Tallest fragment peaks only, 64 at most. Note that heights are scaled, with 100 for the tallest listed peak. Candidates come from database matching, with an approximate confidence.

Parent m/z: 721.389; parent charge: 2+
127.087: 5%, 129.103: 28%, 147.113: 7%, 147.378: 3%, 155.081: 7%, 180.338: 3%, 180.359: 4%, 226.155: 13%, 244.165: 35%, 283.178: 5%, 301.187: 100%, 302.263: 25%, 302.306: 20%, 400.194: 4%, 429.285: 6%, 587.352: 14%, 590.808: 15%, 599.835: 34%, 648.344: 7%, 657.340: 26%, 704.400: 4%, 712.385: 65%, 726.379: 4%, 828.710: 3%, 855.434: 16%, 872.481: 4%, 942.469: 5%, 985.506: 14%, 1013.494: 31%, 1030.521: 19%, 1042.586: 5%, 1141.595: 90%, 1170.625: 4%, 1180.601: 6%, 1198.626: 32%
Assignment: AGDRGLGVESAKGPK (99%)
Modified residues: none; Chemical formula: C60H104N20O21; Calculated mass: 1440.7685 Da; Matched intensity: 79%; Bond coverage: 9 of 14; Residues whose order the peaks leave open: A1-R4, G5-L6, G7-V8
Assignments: 127.087 [int(GP-28)] | 129.103 [y1-18] | 147.113 [y1] | 155.081 [int(GP)] | 226.155 [y2-18] | 244.165 [y2] | 283.178 [y3-18] | 301.187 [y3] | 400.194 [b4] | 429.285 [y4] | 587.352 [y6] | 590.808 [b13-18^2+] | 648.344 [b14^2+] | 712.385 [parent-18^2+] | 726.379 [b8] | 855.434 [b9] | 872.481 [y9] | 942.469 [b10] | 985.506 [a11] | 1013.494 [b11] | 1042.586 [y11] | 1141.595 [b12] | 1170.625 [a13] | 1180.601 [b13-18] | 1198.626 [b13]

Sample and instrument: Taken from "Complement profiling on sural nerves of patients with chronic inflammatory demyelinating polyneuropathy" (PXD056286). The material is from Homo sapiens. Recorded for this sample: material: sural nerve. Proteolytic enzyme: trypsin. MS instrument: Q Exactive HF | fragmentation: HCD.